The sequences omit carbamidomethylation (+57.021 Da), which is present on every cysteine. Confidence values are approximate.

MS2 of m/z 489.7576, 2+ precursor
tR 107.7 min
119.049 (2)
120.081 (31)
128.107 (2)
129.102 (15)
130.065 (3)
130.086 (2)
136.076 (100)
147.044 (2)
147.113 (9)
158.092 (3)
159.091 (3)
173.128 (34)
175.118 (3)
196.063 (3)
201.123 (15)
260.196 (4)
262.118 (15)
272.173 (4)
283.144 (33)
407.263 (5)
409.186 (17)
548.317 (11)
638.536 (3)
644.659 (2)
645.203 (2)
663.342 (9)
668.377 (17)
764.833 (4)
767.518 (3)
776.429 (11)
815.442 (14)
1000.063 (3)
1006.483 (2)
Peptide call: YFFNFLK (secure)
Formula: C52H67N9O10; Monoisotopic mass: 977.5011 Da; Matched intensity: 68%; Backbone bonds with an ion: 5 of 6; Protein: Rho GTPase-activating protein 11A (Arhgap11a, Q80Y19); Location: 173-179; Taxon: Mus musculus; Measured neutral mass: 977.501 Da
Annotated peaks:
ion	m/z
Imm-Y	136.08
a(2)	283.14
Imm-F	120.08
internal FFN	409.19
y(5)	668.38
y(1)-18	129.10
internal FN	262.12
y(6)	815.44
y(1)	147.11
y(3)	407.26
y(2)	260.20
y(1)-17	130.09

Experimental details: The sample was taken from Mus musculus. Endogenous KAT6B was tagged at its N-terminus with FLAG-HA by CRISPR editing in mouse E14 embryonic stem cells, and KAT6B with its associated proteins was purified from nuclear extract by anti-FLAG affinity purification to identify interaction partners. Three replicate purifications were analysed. Recorded for this sample: strain: E14 embryonic stem cells; material: nuclear extract; genotype: endogenous N-terminal FLAG-HA-tagged Kat6b; treatment: FLAG affinity purification, bait KAT6B; extract: anti-FLAG pull-down eluate, in-gel trypsin digest. The digesting enzyme was trypsin. Note that the data were acquired on Orbitrap Fusion Lumos with HCD fragmentation.